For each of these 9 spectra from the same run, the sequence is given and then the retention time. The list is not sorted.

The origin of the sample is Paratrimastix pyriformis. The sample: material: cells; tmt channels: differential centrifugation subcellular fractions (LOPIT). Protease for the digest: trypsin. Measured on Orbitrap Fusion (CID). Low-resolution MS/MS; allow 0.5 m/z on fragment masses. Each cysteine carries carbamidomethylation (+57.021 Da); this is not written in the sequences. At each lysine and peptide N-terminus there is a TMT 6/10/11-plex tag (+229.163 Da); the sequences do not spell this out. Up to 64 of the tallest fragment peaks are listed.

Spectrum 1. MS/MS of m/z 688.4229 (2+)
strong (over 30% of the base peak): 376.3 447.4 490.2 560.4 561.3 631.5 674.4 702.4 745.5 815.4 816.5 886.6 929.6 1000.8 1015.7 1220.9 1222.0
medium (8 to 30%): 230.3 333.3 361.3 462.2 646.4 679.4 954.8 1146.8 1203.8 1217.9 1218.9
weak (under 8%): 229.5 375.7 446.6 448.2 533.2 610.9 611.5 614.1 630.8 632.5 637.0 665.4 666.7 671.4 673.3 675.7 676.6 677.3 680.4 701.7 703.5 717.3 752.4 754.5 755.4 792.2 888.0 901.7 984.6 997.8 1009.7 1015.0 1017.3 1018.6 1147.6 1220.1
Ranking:
- MEALAALAK (confident, 99%)
Labelled peaks:
y1 376.3
y2 447.4
y3 560.4
y4 631.5
y5 702.4
y6 815.4
y7 886.6
y8 1015.7
b1 361.3
b2 490.2
b3 561.3
b4 674.4
b5 745.5
b6 816.5
b7 929.6
y8-H2O 997.8
a1 333.3
a2 462.2
a4 646.4
parent-H2O 2+ 679.4
y2 iso1 448.2
y4 iso1 632.5
y5 iso1 703.5
RT: 116.0 min

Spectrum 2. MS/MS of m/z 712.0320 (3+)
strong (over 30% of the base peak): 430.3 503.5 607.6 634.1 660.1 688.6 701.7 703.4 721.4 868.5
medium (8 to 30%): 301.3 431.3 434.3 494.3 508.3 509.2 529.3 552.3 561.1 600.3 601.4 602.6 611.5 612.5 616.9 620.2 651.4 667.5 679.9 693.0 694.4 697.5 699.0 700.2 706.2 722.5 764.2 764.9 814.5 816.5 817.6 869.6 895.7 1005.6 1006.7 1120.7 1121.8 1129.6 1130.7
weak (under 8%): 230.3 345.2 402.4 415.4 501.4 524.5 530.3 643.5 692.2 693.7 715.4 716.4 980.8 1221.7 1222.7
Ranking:
- AEVADTPTDHFNVYLGR (confident, 99%)
Labelled peaks:
y3 345.2
y4 508.3
y6 721.4
y7 868.5
y8 1005.6
y8 2+ 503.5
y9 1120.7
y9 2+ 561.1
y10 1221.7
y10 2+ 611.5
y11 2+ 660.1
b1 301.3
b2 430.3
b3 529.3
b4 600.3
b5 715.4
b6 816.5
b9 1129.6
b10 2+ 634.1
b14 2+ 895.7
b16 2+ 980.8
y6-H2O 703.4
a2 402.4
a3 501.4
parent-H2O 3+ 706.2
b2 iso1 431.3
y4 iso1 509.2
b3 iso1 530.3
b4 iso1 601.4
y6 iso1 722.5
b6 iso1 817.6
y7 iso1 869.6
y8 iso1 1006.7
y9 iso1 1121.8
b9 iso1 1130.7
RT: 95.4 min

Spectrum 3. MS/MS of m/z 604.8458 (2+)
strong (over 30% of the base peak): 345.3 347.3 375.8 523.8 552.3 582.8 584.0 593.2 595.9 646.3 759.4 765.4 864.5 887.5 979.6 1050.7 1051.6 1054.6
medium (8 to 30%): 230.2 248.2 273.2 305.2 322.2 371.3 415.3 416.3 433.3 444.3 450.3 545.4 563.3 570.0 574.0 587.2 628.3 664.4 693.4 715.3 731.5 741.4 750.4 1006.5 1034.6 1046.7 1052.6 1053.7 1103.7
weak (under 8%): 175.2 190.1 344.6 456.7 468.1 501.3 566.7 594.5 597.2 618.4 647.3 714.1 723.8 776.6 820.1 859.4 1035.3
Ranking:
- DVTTIQFR (confident, 99%)
Labelled peaks:
y1 175.2
y2 322.2
y3 450.3
y4 563.3
y5 664.4
y6 765.4
y7 864.5
b1 345.3
b2 444.3
b3 545.4
b4 646.3
b5 759.4
b6 887.5
b7 1034.6
y2-NH3 305.2
b4-H2O 628.3
b5-H2O 741.4
a2 416.3
a4 618.4
a5 731.5
a6 859.4
parent-H2O 2+ 595.9
RT: 84.5 min

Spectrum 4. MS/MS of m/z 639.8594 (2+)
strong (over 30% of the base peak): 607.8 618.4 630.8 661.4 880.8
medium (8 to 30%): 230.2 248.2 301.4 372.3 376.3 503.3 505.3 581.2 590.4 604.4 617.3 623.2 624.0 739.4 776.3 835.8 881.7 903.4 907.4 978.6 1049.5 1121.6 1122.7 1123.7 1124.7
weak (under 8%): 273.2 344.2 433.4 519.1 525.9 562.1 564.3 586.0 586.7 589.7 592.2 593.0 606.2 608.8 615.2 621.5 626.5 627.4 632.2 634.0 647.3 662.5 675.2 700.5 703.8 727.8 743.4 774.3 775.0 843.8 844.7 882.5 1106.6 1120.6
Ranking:
- AAMDGVEK (confident, 99%)
Labelled peaks:
y1 376.3
y2 505.3
y3 604.4
y4 661.4
y5 776.3
y6 907.4
y7 978.6
b1 301.4
b2 372.3
b3 503.3
b4 618.4
b5 675.2
b6 774.3
b7 903.4
a1 273.2
a2 344.2
a4 590.4
a5 647.3
parent-H2O 2+ 630.8
y4 iso1 662.5
RT: 65.4 min

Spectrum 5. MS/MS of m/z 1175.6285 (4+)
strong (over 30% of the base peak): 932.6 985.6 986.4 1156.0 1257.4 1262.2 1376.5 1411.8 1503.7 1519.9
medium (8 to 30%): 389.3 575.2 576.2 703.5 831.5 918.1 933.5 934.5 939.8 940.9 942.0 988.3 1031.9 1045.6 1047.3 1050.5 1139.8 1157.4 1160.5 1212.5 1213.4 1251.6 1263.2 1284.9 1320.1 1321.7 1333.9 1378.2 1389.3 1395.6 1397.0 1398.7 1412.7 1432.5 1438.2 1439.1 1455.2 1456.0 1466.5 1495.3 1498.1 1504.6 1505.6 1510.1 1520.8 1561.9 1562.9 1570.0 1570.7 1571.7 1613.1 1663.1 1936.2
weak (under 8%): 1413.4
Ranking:
- APILITTPMVQSMKPGSVIVDLASETGGNCQLTQQGETIR (confident, 99%)
Labelled peaks:
y3 389.3
y5 575.2
y6 703.5
y7 831.5
y8 932.6
y9 1045.6
y11 1333.9
y14 1561.9
y15 1663.1
b7 939.8
b13 1613.1
b14 2+ 985.6
b18 2+ 1156.0
b19 2+ 1212.5
b20 2+ 1262.2
b23 2+ 1411.8
b24 2+ 1455.2
b25 2+ 1519.9
b26 2+ 1570.0
y8 iso1 933.5
b7 iso1 940.9
y14 iso1 1562.9
RT: 156.1 min

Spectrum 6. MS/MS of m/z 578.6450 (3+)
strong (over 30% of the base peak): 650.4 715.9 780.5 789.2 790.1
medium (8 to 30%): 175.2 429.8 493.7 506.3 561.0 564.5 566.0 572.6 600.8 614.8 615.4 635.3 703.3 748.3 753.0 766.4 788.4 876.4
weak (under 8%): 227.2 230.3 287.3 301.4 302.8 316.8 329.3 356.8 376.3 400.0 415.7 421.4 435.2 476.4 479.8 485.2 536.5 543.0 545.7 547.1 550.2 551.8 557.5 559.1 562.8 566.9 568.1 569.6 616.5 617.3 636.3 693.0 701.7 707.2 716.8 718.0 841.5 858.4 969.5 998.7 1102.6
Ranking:
- VFRPEQLEAMER (confident, 99%)
Labelled peaks:
y1 175.2
y3 435.2
y4 506.3
y5 635.3
y6 748.3
y7 876.4
y9 1102.6
y9 2+ 551.8
y11 2+ 703.3
b1 329.3
b2 476.4
b3 2+ 316.8
b6 2+ 493.7
b8 2+ 614.8
b9 2+ 650.4
b10 2+ 715.9
b11 2+ 780.5
b5-NH3 841.5
b6-NH3 969.5
b5 2+ or y7-H2O 2+ 429.8
parent-H2O 3+ 572.6
y5 iso1 636.3
RT: 88.6 min

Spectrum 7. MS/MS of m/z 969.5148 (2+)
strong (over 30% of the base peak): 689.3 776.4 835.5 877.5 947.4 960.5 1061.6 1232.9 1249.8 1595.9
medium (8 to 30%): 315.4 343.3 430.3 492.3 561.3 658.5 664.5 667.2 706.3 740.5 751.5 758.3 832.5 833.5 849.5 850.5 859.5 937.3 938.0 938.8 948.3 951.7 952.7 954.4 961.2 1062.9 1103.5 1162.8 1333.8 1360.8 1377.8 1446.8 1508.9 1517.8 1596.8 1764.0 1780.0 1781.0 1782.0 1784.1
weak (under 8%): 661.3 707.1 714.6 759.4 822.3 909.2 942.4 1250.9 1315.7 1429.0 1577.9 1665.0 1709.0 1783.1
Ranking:
- ISMQSTPEETIAFVR (confident, 99%)
Labelled peaks:
y4 492.3
y6 706.3
y7 835.5
y9 1061.6
y10 1162.8
y11 1249.8
y12 1377.8
y13 1508.9
y14 1595.9
b1 343.3
b2 430.3
b3 561.3
b4 689.3
b5 776.4
b6 877.5
b8 1103.5
b9 1232.9
b10 1333.8
b11 1446.8
b12 1517.8
b13 1665.0
b14 1764.0
y14-H2O 1577.9
b5-H2O 758.3
b6-H2O 859.5
b10-H2O 1315.7
b11-H2O 1429.0
a1 315.4
a4 661.3
a6 849.5
parent-H2O 2+ 960.5
y11 iso1 1250.9
y14 iso1 1596.8
RT: 116.8 min

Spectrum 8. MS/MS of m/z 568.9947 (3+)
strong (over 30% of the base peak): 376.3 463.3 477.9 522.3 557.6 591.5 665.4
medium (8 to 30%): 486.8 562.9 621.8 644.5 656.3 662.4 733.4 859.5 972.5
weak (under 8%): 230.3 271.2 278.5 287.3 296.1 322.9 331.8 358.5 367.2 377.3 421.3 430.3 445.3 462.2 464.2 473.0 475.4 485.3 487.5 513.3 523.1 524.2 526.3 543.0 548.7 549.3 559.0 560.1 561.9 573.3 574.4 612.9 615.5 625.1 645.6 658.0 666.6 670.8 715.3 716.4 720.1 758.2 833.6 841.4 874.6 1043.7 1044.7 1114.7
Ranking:
- VDWQTIAAQSK (confident, 99%)
Labelled peaks:
y1 376.3
y2 463.3
y3 591.5
y4 662.4
y5 733.4
b5 859.5
b5 2+ 430.3
b6 972.5
b6 2+ 486.8
b7 1043.7
b7 2+ 522.3
b8 1114.7
b8 2+ 557.6
b9 2+ 621.8
b10 2+ 665.4
y2-H2O 445.3
y4-H2O 644.5
b5-H2O 841.4
b6-H2O 2+ 477.9
b10-H2O 2+ 656.3
parent-H2O 3+ 562.9
y1 iso1 377.3
y2 iso1 464.2
y4-H2O iso1 645.6
b7 iso1 1044.7
RT: 107.8 min

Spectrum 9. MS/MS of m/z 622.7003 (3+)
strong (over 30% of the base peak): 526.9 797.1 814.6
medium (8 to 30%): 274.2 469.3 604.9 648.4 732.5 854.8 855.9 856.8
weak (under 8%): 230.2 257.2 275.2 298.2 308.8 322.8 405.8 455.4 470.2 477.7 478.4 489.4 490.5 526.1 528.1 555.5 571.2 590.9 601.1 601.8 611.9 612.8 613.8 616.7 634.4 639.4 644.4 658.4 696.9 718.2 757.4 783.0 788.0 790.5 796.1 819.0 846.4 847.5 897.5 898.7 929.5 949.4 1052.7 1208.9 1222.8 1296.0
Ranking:
- GKPPVDGVSPAEVR (confident, 99%)
Labelled peaks:
y2 274.2
y5 571.2
y6 658.4
y8 814.6
y9 929.5
y12 1222.8
y12 2+ 611.9
b2 644.4
b2 2+ 322.8
b5 2+ 469.3
b6 2+ 526.9
b7 2+ 555.5
b8 2+ 604.9
b9 2+ 648.4
b11 2+ 732.5
b12 2+ 797.1
b13 2+ 846.4
b9-H2O 2+ 639.4
b12-H2O 2+ 788.0
RT: 68.0 min